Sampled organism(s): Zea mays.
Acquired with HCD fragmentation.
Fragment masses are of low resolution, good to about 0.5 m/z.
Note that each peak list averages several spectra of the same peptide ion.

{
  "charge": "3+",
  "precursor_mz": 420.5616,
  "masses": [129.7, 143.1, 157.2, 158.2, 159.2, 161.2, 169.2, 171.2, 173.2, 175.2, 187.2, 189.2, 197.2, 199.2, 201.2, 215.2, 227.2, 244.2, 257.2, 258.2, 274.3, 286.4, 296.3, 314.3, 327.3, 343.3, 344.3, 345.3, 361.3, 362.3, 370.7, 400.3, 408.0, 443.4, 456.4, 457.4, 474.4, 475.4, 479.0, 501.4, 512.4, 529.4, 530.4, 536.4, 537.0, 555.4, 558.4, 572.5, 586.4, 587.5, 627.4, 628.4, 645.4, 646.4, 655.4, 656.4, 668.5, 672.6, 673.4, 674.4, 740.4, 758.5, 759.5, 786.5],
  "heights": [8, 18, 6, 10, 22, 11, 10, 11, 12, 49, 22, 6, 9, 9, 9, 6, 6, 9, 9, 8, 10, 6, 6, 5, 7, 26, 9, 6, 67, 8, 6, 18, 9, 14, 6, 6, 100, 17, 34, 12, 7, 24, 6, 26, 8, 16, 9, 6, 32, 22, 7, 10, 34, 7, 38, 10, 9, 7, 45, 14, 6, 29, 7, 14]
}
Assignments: 175.2: y1 +R, 274.3: y2 +V, 361.3: y3 +S, 474.4: y4 +I, 587.5: y5 +I, 343.3: b3 +RGE, 400.3: b4 +G, 529.4: b5 +E, 586.4: b6 +G, 673.4: b7 +S, 786.5: b8 +I, 157.2: y1-H2O, 158.2: y1-NH3, 257.2: y2-NH3, 456.4: y4-H2O, 457.4: y4-NH3, 197.2: b2-NH3, 512.4: b5-NH3, 655.4: b7-H2O, 501.4: a5, 362.3: y3 isotope, 475.4: y4 isotope, 530.4: b5 isotope, 656.4: b7-H2O isotope, 674.4: b7 isotope
Assignment: RGEGEGSIISVR [almost certain]
PTMs: none
Molecular formula: C51H90N18O19
Theoretical neutral mass: 1258.6630 Da
Share of listed intensity explained: 56%
Stretches of unproven order: R1-E3